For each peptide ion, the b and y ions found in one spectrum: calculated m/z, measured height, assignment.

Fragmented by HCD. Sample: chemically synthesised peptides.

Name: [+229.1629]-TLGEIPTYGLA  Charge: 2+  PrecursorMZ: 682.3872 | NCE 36
203.139 | 60 <y2>;
331.218 | 40 <b1>;
423.224 | 20 <y4>;
444.302 | 40 <b2>;
501.323 | 50 <b3>;
621.324 | 30 <y6>;
630.366 | 840 <b4>;
743.450 | 1000 <b5>;
840.503 | 30 <b6>;
941.551 | 220 <b7>;
1104.614 | 40 <b8>;
1161.635 | 160 <b9>

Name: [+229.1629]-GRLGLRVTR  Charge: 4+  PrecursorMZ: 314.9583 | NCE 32
175.119 | 550 <y1>;
222.150 | 280 <b2^2>;
266.172 | 30 <y4^2>;
276.167 | 620 <y2>;
278.692 | 30 <b3^2>;
287.192 | 180 <b1>;
294.866 | 190 <b6^3>;
307.203 | 390 <b4^2>;
322.714 | 110 <y5^2>;
324.214 | 30 <y8^3>;
351.224 | 1000 <y6^2>;
363.745 | 200 <b5^2>;
375.235 | 630 <y3>;
407.767 | 490 <y7^2>;
441.795 | 30 <b6^2>;
613.398 | 50 <b4>;
726.482 | 30 <b5>

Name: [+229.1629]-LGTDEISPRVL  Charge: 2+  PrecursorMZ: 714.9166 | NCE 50
132.102 | 20 <y1>;
231.170 | 190 <y2>;
343.254 | 360 <b1>;
387.271 | 40 <y3>;
400.276 | 190 <b2>;
484.324 | 250 <y4>;
501.323 | 130 <b3>;
571.356 | 120 <y5>;
616.350 | 1000 <b4>;
684.440 | 80 <y6>;
745.393 | 520 <b5>;
813.483 | 120 <y7>;
858.477 | 50 <b6>;
928.510 | 30 <y8>;
945.509 | 20 <b7>;
1086.579 | 20 <y10>

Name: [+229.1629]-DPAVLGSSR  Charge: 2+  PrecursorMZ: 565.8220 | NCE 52
175.119 | 570 <y1>;
262.151 | 110 <y2>;
345.197 | 1000 <b1>;
349.183 | 60 <y3>;
406.204 | 130 <y4>;
442.250 | 240 <b2>;
513.287 | 720 <b3>;
519.289 | 90 <y5>;
612.355 | 280 <b4>;
618.357 | 40 <y6>;
689.394 | 40 <y7>;
725.440 | 30 <b5>;
782.461 | 20 <b6>;
786.447 | 380 <y8>

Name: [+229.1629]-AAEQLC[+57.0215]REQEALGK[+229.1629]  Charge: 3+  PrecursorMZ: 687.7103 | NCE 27
273.694 | 32 <y3^2>;
301.207 | 419 <b1>;
372.244 | 194 <b2>;
376.276 | 194 <y1>;
433.297 | 1000 <y2>;
501.287 | 323 <b3>;
502.285 | 97 <y7^2>;
529.784 | 355 <b7^2>;
546.381 | 419 <y3>;
580.335 | 161 <y8^2>;
594.306 | 290 <b8^2>;
617.418 | 645 <y4>;
629.346 | 258 <b4>;
658.335 | 194 <b9^2>;
660.351 | 194 <y9^2>;
716.893 | 97 <y10^2>;
722.856 | 742 <b10^2>;
742.430 | 194 <b5>;
746.461 | 161 <y5>;
758.375 | 226 <b11^2>;
780.922 | 355 <y11^2>;
814.917 | 226 <b12^2>;
843.428 | 65 <b13^2>;
845.443 | 129 <y12^2>;
874.520 | 97 <y6>;
880.962 | 290 <y13^2>;
902.460 | 65 <b6>;
1003.562 | 65 <y7>

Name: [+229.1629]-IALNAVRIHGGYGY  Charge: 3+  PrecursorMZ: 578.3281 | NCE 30
182.081 | 340 <y1>;
239.103 | 410 <y2>;
343.254 | 50 <b1>;
402.166 | 90 <y3>;
414.291 | 90 <b2>;
484.316 | 270 <b7^2>;
516.209 | 40 <y5>;
527.375 | 120 <b3>;
540.858 | 160 <b8^2>;
603.804 | 20 <y11^2>;
609.388 | 720 <b9^2>;
637.898 | 230 <b10^2>;
641.418 | 90 <b4>;
653.268 | 50 <y6>;
666.409 | 1000 <b11^2>;
695.865 | 10 <y13^2>;
712.456 | 60 <b5>;
747.941 | 410 <b12^2>;
766.352 | 10 <y7>;
776.451 | 440 <b13^2>;
811.524 | 10 <b6>;
922.453 | 40 <y8>;
1021.521 | 10 <y9>

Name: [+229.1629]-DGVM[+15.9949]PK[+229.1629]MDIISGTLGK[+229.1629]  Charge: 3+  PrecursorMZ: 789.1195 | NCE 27
345.197 | 412 <b1>;
376.276 | 510 <y1>;
402.219 | 118 <b2>;
433.297 | 569 <y2>;
501.287 | 333 <b3>;
546.381 | 294 <y3>;
551.820 | 78 <b6^2>;
617.340 | 98 <b7^2>;
647.429 | 137 <y4>;
648.322 | 157 <b4>;
674.854 | 863 <b8^2>;
704.450 | 373 <y5>;
731.396 | 274 <b9^2>;
787.938 | 196 <b10^2>;
791.482 | 1000 <y6>;
831.454 | 118 <b11^2>;
859.518 | 608 <y12^2>;
904.567 | 412 <y7>;
910.489 | 78 <b13^2>;
933.036 | 59 <y13^2>;
967.031 | 78 <b14^2>;
995.541 | 59 <b15^2>;
1011.081 | 118 <y15^2>;
1017.651 | 824 <y8>;
1132.677 | 177 <y9>;
1263.718 | 118 <y10>;
1348.701 | 118 <b8>

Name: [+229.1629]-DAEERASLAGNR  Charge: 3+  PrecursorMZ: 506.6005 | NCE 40
175.119 | 790 <y1>;
265.656 | 10 <y5^2>;
289.162 | 40 <y2>;
345.197 | 470 <b1>;
346.183 | 300 <y3>;
415.714 | 270 <b5^2>;
416.234 | 540 <b2>;
417.220 | 760 <y4>;
422.741 | 360 <y8^2>;
451.232 | 50 <b6^2>;
487.262 | 860 <y9^2>;
494.749 | 260 <b7^2>;
530.305 | 340 <y5>;
545.277 | 1000 <b3>;
551.291 | 290 <b8^2>;
551.784 | 190 <y10^2>;
586.809 | 190 <b9^2>;
587.302 | 790 <y11^2>;
615.320 | 270 <b10^2>;
617.337 | 550 <y6>;
672.341 | 330 <b11^2>;
674.319 | 360 <b4>;
688.374 | 590 <y7>;
988.490 | 30 <b7>